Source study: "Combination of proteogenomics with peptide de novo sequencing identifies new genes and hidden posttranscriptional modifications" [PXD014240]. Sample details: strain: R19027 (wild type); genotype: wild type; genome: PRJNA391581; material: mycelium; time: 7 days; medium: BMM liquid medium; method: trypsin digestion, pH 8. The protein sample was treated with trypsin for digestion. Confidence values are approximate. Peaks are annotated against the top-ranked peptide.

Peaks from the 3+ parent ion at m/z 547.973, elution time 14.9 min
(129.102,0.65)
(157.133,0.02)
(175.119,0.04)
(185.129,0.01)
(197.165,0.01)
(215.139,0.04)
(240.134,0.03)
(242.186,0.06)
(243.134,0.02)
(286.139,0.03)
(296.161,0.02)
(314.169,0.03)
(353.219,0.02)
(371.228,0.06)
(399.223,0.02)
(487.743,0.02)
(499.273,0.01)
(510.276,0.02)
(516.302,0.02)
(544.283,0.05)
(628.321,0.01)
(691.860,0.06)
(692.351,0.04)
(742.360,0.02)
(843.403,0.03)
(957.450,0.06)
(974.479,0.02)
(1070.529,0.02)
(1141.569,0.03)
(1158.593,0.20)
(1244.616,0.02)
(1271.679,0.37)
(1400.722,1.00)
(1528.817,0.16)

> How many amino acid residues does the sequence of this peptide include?
Residues: 14.

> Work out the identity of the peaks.
y1 +R 175.119; y4 +ANR 516.302; y8 974.479; y8(2+) 487.743; y9(2+) +I 544.283; y10 +A 1158.593; y11 +I 1271.679; y12 +E 1400.722; y13 +K 1528.817; y13(3+) 510.276; b2 +IK 242.186; b3 +E 371.228; y4-17 499.273; y5-17 628.321; y5-18(2+) 314.169; y6-17 742.360; y7-17 843.403; y8-17 957.450; y9-17 1070.529; y10-17 1141.569; y12-18(2+) 691.860; y12-17(2+) 692.351; b3-18 353.219; internal IA-28 157.133; internal IA 185.129; internal EI-28 215.139; internal EI 243.134

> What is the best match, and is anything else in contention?
IKEIAINTNEANRR [99%]